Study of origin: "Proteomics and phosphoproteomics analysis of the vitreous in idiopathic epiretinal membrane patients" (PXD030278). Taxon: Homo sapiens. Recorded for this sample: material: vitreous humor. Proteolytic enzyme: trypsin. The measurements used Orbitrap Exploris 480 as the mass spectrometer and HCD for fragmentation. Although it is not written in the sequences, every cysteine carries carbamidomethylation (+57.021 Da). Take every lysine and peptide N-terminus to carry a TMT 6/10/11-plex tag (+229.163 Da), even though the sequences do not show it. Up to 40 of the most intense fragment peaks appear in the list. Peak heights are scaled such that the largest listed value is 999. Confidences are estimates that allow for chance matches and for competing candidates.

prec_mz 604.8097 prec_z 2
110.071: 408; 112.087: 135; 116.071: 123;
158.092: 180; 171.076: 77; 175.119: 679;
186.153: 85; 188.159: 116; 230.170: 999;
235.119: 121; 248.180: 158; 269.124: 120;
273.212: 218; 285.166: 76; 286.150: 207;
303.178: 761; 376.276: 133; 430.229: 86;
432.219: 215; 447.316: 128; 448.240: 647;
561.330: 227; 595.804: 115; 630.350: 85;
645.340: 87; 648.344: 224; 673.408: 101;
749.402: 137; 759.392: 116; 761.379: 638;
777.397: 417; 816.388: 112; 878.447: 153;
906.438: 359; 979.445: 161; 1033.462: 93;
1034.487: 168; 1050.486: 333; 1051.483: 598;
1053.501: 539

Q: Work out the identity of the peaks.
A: [(175.119, "y1 +R"), (303.178, "y2 +Q"), (432.219, "y3 +E"), (761.379, "y6 +LSE"), (448.240, "b1 +W[Dioxidation]"), (777.397, "b4 +LSE"), (906.438, "b5 +E"), (158.092, "y1-NH3"), (285.166, "y2-H2O"), (286.150, "y2-NH3"), (630.350, "b3-H2O"), (759.392, "b4-H2O"), (749.402, "a4"), (878.447, "a5"), (595.804, "precursor-H2O(2+)"), (112.087, "imm R-NH3"), (230.170, "cleaved tag")]

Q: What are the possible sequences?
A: {"W[Dioxidation]LSEEQR": "90%"}

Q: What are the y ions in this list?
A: y1, y2, y3 and y6.

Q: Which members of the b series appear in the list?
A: b1, b4 and b5.

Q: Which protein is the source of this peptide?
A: Complement C5 (C5, P01031), residues 1273 to 1279.

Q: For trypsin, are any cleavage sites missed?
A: There are none.